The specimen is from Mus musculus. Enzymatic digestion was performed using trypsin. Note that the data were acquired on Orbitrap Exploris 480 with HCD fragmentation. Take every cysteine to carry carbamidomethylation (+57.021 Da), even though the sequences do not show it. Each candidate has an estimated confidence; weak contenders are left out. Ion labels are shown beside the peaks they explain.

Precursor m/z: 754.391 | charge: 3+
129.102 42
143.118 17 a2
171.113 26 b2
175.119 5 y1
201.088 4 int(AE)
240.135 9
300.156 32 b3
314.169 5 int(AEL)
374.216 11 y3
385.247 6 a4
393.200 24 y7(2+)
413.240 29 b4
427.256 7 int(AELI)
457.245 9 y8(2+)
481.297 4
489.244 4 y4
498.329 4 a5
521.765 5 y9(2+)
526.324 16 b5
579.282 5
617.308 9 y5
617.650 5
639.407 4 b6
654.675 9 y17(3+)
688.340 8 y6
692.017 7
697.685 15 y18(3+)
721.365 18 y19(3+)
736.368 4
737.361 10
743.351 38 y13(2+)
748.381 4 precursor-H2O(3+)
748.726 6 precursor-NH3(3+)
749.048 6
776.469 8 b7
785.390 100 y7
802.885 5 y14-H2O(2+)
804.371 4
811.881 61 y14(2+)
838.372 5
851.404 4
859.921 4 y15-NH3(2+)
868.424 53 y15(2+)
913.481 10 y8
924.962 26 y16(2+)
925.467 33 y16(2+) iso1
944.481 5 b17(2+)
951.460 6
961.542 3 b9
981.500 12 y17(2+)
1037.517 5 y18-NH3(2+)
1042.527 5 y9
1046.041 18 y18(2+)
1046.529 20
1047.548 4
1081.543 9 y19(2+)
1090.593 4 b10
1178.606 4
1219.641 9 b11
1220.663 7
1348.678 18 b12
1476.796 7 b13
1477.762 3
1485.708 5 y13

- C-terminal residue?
  Arginine, i.e. R.

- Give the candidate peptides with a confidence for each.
  VAELILHGQEEEKPAQDQAR - secure